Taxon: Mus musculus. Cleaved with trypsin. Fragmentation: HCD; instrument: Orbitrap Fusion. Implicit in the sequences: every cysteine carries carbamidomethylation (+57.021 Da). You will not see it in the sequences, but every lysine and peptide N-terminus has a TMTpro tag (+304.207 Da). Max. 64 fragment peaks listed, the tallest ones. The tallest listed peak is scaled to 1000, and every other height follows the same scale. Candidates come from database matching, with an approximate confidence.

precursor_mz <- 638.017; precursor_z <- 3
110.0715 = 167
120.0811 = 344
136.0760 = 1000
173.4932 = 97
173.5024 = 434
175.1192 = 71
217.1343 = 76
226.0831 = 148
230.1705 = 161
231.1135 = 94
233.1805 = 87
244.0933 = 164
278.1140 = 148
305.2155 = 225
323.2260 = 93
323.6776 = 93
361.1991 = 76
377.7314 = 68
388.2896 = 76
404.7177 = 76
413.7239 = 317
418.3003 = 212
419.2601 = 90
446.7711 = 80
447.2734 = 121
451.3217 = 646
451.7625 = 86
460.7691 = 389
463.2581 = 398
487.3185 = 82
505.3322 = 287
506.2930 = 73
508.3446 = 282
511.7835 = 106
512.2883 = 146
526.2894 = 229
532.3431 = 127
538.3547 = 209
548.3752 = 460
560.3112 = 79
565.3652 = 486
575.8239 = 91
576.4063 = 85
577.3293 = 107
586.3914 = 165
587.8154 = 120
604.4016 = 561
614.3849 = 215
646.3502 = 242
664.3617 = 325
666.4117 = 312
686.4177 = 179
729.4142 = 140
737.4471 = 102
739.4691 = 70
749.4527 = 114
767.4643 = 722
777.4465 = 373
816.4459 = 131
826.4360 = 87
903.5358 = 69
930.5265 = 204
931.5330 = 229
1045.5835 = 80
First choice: NSASLFTASDYK 0.99
Modified residues: only the fixed ones
Calculated monoisotopic mass: 1911.0235 Da
Bond coverage: 9 of 11
From protein: Mortality factor 4-like protein 2 (Morf4l2, Q9R0Q4)
Residues: 266-277
Organism: Mus musculus
Precursor neutral mass: 1911.029 Da
Ions assigned:
110.0715 = 167 <none>
120.0811 = 344 <imm. F>
136.0760 = 1000 <imm. Y>
173.4932 = 97 <none>
173.5024 = 434 <none>
175.1192 = 71 <none>
217.1343 = 76 <none>
226.0831 = 148 <none>
230.1705 = 161 <none>
231.1135 = 94 <none>
233.1805 = 87 <none>
244.0933 = 164 <none>
278.1140 = 148 <none>
305.2155 = 225 <cleaved tag>
323.2260 = 93 <none>
323.6776 = 93 <none>
361.1991 = 76 <none>
377.7314 = 68 <none>
388.2896 = 76 <none>
404.7177 = 76 <none>
413.7239 = 317 <none>
418.3003 = 212 <none>
419.2601 = 90 <b1>
446.7711 = 80 <none>
447.2734 = 121 <none>
451.3217 = 646 <y1>
451.7625 = 86 <none>
460.7691 = 389 <none>
463.2581 = 398 <none>
487.3185 = 82 <none>
505.3322 = 287 <none>
506.2930 = 73 <b2>
508.3446 = 282 <none>
511.7835 = 106 <none>
512.2883 = 146 <none>
526.2894 = 229 <none>
532.3431 = 127 <none>
538.3547 = 209 <none>
548.3752 = 460 <none>
560.3112 = 79 <none>
565.3652 = 486 <none>
575.8239 = 91 <none>
576.4063 = 85 <none>
577.3293 = 107 <b3>
586.3914 = 165 <none>
587.8154 = 120 <none>
604.4016 = 561 <none>
614.3849 = 215 <y2>
646.3502 = 242 <b4-18>
664.3617 = 325 <b4>
666.4117 = 312 <none>
686.4177 = 179 <none>
729.4142 = 140 <y3>
737.4471 = 102 <none>
739.4691 = 70 <none>
749.4527 = 114 <a5>
767.4643 = 722 <none>
777.4465 = 373 <b5>
816.4459 = 131 <y4>
826.4360 = 87 <none>
903.5358 = 69 <none>
930.5265 = 204 <none>
931.5330 = 229 <none>
1045.5835 = 80 <none>
Further peaks fit a co-eluting peptide: ISVYYNEATGGK [z=3] - b2 505.3322, y2 508.3446, y3 565.3652, b3 604.4016, y4 666.4117, y5 737.4471, b4 767.4643, b5 930.5265